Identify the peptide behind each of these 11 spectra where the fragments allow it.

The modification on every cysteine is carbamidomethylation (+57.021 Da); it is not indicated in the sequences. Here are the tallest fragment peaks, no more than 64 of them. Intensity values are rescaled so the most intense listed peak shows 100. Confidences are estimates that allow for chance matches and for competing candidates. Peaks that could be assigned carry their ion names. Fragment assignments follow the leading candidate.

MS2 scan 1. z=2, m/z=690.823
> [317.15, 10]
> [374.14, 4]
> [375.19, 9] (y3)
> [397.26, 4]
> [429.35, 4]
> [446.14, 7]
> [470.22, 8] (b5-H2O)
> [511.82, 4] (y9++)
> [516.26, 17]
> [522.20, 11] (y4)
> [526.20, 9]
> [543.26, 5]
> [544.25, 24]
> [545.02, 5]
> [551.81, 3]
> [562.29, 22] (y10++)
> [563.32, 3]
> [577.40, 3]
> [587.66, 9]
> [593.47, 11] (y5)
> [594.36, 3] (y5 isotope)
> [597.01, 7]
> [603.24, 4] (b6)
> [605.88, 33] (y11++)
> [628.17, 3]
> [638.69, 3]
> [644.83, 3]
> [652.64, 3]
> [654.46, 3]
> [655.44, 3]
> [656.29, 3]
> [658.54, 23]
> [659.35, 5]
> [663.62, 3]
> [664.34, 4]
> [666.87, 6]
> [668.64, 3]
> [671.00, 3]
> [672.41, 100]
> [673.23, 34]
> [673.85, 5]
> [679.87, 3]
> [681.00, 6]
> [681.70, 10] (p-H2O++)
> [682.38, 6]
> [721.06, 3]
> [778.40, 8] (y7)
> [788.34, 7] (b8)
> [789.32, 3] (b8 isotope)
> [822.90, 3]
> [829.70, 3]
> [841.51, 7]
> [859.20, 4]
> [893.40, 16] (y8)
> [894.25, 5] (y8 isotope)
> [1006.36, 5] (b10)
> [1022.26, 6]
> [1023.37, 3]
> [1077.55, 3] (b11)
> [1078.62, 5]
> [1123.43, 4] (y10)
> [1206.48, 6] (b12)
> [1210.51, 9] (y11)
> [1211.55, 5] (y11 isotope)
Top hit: AVSTEDGQAFAER [99%]
Monoisotopic mass: 1379.6317 Da; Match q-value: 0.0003; Precursor neutral mass: 1379.631 Da

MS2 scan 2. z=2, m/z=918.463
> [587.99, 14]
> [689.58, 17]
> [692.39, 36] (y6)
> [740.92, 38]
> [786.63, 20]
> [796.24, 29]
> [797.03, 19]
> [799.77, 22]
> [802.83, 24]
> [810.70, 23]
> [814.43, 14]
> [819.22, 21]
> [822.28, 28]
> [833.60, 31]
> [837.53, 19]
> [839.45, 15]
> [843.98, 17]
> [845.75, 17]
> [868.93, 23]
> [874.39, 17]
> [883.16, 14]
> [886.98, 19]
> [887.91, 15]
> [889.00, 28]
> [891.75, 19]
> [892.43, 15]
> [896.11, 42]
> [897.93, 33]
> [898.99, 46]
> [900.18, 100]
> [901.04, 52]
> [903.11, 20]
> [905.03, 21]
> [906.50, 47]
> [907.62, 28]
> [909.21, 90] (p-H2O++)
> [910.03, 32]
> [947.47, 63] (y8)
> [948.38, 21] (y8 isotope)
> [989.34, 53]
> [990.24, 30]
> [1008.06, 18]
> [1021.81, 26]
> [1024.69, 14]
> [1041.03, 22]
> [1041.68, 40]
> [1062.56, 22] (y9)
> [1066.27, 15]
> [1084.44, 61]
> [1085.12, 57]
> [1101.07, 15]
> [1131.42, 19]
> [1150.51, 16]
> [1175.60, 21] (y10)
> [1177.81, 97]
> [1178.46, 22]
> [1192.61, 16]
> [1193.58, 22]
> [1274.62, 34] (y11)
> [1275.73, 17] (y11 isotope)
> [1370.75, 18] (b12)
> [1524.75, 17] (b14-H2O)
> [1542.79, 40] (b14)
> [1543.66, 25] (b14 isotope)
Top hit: EDGFIVLDVRPEGDFK [99%]
Monoisotopic mass: 1834.9101 Da; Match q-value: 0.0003; Precursor neutral mass: 1834.911 Da

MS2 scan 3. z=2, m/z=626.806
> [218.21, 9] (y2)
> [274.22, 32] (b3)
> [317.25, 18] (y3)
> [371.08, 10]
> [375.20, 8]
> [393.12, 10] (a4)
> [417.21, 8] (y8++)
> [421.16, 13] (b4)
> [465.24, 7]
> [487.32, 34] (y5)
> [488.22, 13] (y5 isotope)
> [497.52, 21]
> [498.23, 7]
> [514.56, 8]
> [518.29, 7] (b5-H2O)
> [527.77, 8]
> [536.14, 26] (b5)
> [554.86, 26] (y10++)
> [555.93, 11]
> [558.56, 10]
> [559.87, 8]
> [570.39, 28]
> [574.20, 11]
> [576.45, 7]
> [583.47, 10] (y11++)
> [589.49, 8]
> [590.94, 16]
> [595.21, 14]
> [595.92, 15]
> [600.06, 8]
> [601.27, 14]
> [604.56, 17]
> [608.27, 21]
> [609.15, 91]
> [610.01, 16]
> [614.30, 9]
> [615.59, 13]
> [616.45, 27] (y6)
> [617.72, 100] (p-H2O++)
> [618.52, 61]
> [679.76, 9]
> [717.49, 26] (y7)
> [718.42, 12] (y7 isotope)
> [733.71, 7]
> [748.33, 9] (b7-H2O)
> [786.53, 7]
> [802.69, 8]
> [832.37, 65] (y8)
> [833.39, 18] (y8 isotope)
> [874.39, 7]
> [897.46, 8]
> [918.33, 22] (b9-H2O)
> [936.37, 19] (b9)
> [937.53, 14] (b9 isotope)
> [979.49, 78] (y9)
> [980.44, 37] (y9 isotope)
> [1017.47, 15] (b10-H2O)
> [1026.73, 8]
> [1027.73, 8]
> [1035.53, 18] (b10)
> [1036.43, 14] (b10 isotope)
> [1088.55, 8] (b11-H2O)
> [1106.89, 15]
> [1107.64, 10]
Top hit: SGEFDTEGLVAK [99%]
Monoisotopic mass: 1251.5983 Da; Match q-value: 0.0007; Precursor neutral mass: 1251.597 Da

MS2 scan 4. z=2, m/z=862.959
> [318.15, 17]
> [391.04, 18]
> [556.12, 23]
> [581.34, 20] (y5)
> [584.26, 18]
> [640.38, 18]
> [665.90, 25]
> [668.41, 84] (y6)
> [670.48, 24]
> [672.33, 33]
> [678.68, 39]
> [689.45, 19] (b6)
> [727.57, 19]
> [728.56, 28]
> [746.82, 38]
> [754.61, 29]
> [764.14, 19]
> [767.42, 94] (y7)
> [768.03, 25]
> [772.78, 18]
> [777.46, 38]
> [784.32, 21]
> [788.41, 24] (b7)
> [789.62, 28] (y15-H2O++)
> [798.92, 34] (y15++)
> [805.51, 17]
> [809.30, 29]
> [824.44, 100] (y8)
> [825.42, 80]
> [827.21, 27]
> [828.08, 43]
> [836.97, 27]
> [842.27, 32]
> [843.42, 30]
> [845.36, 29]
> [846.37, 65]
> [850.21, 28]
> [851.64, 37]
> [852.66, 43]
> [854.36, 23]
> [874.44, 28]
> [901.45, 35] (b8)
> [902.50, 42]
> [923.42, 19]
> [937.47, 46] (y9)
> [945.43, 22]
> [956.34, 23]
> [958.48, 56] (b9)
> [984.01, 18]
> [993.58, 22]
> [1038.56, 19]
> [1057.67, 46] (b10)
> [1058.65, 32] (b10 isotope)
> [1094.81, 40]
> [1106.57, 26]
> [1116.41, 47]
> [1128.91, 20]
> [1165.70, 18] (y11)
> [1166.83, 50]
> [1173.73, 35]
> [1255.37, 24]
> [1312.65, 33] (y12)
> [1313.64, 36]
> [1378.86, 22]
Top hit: EIAVFEVLGVSEAYAK [99%]
Monoisotopic mass: 1723.9033 Da; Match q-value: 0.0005; Precursor neutral mass: 1723.903 Da

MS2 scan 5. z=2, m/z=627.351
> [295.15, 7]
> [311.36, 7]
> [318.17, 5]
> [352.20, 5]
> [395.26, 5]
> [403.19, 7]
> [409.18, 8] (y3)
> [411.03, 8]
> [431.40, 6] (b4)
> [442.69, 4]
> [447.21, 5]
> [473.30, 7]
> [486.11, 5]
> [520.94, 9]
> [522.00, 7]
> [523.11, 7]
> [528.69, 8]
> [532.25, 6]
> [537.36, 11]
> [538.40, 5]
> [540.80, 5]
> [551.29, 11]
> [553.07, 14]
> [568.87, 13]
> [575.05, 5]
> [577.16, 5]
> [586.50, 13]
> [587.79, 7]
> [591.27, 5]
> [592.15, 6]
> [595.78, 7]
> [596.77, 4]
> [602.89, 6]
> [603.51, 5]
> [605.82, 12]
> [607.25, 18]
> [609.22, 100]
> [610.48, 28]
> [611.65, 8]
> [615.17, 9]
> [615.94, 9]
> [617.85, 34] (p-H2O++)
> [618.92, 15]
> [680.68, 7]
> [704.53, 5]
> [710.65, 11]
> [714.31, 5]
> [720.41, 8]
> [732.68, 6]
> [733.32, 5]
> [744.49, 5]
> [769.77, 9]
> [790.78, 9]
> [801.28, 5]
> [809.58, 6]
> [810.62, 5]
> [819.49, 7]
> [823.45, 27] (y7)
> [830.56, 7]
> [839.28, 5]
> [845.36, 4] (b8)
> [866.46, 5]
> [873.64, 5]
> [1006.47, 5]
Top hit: LGFISTLLSM(+15.99)R [90%]
Monoisotopic mass: 1252.6849 Da; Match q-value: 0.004; Precursor neutral mass: 1252.687 Da

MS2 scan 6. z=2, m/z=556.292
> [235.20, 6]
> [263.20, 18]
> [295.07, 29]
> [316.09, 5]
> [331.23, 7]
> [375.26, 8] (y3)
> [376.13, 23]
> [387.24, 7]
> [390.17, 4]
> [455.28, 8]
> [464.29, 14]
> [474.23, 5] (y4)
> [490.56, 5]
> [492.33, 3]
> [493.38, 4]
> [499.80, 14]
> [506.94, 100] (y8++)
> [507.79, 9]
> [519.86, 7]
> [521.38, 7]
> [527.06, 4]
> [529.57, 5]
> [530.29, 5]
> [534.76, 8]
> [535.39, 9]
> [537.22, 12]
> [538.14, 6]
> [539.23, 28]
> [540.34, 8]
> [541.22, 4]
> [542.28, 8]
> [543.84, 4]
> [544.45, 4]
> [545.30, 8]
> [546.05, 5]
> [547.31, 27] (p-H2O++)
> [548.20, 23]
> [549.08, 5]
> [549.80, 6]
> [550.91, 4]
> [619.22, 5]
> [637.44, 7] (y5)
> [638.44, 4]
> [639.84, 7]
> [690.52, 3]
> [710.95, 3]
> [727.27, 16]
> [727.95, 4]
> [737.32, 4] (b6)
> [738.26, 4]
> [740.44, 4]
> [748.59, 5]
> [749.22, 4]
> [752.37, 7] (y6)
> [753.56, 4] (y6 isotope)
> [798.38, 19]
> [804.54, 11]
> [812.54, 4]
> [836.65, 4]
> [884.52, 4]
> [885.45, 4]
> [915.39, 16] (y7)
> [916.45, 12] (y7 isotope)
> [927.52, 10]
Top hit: VPYDYVLSR [99%]
Monoisotopic mass: 1110.5710 Da; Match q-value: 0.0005; Precursor neutral mass: 1110.569 Da

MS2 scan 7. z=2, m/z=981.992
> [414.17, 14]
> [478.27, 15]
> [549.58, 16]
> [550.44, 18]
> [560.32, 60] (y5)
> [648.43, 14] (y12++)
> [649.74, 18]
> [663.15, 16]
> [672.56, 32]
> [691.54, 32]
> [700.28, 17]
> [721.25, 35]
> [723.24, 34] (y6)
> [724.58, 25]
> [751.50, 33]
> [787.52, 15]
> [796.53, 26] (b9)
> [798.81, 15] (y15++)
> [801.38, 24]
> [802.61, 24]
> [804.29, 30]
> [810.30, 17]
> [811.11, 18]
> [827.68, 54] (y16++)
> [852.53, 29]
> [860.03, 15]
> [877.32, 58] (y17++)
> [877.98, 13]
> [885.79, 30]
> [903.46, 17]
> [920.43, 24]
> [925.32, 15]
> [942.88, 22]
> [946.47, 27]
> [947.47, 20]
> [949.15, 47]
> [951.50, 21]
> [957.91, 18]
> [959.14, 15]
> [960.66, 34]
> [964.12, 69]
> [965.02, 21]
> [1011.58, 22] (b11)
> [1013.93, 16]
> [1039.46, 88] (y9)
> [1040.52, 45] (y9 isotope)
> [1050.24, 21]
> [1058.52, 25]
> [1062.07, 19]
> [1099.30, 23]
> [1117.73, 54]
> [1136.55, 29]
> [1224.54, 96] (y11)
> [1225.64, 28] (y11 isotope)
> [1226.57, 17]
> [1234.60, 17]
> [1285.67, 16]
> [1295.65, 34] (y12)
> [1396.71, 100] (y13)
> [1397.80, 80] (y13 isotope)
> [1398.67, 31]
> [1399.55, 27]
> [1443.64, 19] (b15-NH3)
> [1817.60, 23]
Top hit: (-17.03)-QVVGSITAGQSTQYGNEIK [99%]
Monoisotopic mass: 1961.9694 Da; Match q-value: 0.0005; Precursor neutral mass: 1961.969 Da

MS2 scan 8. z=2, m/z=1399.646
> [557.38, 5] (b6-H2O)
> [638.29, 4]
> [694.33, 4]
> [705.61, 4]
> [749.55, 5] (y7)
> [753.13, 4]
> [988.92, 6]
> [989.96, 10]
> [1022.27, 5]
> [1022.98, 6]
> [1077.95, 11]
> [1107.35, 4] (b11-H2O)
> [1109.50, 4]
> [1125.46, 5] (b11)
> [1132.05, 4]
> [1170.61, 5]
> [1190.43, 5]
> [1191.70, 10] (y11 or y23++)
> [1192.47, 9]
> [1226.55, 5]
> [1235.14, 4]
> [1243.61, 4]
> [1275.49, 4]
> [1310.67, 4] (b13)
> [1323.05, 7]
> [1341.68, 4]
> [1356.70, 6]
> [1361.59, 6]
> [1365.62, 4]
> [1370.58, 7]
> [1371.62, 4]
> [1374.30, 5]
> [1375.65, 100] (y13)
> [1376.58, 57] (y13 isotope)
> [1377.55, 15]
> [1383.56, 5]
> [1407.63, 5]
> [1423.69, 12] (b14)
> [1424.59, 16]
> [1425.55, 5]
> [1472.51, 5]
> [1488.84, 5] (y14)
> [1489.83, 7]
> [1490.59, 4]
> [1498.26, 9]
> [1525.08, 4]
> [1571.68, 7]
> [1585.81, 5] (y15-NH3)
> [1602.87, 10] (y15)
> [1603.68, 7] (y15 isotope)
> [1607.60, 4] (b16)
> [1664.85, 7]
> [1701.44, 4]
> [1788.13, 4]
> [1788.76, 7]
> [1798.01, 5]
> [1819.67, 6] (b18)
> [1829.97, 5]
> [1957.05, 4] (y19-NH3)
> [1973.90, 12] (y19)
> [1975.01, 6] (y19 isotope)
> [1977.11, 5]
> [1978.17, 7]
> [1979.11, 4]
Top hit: DSLTASYSDANANIPSPDDDISTLTSK [90%]
Monoisotopic mass: 2797.2778 Da; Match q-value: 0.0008; Precursor neutral mass: 2797.277 Da

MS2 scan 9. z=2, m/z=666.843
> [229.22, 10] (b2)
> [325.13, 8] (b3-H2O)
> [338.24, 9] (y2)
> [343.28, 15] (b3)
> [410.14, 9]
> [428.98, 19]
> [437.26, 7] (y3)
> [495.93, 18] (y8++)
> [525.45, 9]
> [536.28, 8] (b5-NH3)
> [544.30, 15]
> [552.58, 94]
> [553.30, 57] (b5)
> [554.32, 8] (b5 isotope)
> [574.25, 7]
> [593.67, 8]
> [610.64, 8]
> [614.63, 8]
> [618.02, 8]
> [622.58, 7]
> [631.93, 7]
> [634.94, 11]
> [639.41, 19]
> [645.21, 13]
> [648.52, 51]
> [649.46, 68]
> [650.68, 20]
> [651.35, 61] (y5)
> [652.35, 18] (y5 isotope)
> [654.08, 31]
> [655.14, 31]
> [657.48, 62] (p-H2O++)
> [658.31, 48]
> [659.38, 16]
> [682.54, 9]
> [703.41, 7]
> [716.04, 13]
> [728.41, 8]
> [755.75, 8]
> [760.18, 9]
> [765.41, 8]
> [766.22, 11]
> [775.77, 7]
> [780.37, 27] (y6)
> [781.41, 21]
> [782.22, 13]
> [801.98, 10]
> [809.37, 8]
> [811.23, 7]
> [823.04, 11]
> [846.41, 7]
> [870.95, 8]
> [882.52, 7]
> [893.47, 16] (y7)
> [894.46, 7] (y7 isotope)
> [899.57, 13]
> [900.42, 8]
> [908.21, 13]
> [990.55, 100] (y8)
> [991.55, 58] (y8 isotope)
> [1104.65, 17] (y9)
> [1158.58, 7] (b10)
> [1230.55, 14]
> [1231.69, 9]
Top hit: LDNPLEVDVYR [99%]
Monoisotopic mass: 1331.6721 Da; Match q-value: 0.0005; Precursor neutral mass: 1331.671 Da

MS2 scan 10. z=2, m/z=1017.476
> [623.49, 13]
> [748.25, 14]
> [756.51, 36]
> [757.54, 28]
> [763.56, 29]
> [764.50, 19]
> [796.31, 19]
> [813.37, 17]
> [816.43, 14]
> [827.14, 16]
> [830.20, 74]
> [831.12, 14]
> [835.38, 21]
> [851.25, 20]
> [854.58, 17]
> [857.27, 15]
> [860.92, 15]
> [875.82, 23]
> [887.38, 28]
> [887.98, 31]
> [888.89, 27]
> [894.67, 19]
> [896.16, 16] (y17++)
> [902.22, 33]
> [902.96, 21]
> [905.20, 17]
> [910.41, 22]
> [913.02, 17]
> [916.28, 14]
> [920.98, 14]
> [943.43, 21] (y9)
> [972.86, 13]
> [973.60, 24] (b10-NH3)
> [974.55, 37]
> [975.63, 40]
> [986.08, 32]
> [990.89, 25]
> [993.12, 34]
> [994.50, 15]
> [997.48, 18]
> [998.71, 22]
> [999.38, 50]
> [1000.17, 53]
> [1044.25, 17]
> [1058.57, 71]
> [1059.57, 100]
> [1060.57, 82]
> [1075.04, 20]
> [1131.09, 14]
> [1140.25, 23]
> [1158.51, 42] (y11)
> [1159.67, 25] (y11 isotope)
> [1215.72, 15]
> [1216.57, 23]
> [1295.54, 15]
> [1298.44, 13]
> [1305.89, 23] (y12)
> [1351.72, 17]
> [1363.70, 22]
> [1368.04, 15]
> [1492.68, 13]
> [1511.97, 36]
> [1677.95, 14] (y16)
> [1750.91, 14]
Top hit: SVGIADDAFNTFFSETGAGK [90%]
Monoisotopic mass: 2032.9378 Da; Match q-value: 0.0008; Precursor neutral mass: 2032.937 Da

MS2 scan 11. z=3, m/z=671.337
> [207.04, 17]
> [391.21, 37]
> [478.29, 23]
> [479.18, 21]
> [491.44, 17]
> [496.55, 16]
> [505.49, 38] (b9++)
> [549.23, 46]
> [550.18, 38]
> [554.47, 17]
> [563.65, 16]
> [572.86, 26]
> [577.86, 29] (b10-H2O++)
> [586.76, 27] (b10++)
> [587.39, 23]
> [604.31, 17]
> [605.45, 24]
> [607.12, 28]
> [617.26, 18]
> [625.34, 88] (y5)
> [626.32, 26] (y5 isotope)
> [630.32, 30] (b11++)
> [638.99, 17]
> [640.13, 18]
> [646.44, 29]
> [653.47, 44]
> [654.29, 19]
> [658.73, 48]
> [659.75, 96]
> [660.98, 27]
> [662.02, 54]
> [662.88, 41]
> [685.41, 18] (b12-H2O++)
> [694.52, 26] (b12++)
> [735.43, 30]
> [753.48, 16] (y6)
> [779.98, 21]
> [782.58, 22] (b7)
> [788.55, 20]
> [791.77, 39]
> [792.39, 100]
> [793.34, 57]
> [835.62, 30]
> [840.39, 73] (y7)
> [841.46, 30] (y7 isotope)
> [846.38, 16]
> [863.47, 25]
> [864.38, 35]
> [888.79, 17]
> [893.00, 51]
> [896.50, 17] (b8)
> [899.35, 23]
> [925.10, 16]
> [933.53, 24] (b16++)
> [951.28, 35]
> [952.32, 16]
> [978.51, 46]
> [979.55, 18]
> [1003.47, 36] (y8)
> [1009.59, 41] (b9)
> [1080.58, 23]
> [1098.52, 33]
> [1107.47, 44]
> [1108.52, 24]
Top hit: STLVHMLNLYSQPSYMK [55%]; else STIVHMLNLYSQPSYMK [35%]
The sequence fits with Ile and with Leu.
Precursor neutral mass: 2010.989 Da

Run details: Origin (species): Ceratopteris richardii. Digestion of the proteins employed trypsin. The spectra were recorded on Orbitrap Fusion. Expect fragment mass errors of up to 0.5 m/z.